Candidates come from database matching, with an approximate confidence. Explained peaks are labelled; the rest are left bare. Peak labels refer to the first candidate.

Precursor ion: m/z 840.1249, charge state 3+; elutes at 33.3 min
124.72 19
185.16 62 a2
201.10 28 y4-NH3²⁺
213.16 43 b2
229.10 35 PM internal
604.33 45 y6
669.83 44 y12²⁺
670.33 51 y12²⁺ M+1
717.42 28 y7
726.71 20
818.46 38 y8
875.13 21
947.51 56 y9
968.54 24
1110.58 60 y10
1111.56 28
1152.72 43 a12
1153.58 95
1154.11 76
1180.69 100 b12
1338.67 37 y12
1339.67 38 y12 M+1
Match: VLSTVGRPVGTLPMYETLSVAEAK, probability 0.90
Modified residues: none | Precursor mass error: +0.6 ppm | Matched intensity: 71% | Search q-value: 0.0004 | Protein's organism: Eubacterium maltosivorans | Measured neutral mass: 2517.353 Da | Order taken from the database: V1-L2, S3-L12, P13-M14, S19-K24

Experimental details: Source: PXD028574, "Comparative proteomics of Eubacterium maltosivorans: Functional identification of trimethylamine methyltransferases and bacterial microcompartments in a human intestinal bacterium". Sample source (organism): Eubacterium maltosivorans. The sample: material: cells; medium: basal medium with 2.5 g/L peptone and 2.5 g/L yeast extract; treatment: betaine; dose: 20 mM; time: late exponential phase. Proteolysis: trypsin. For these measurements the instrument was Orbitrap Exploris 480 and fragmentation was done by HCD.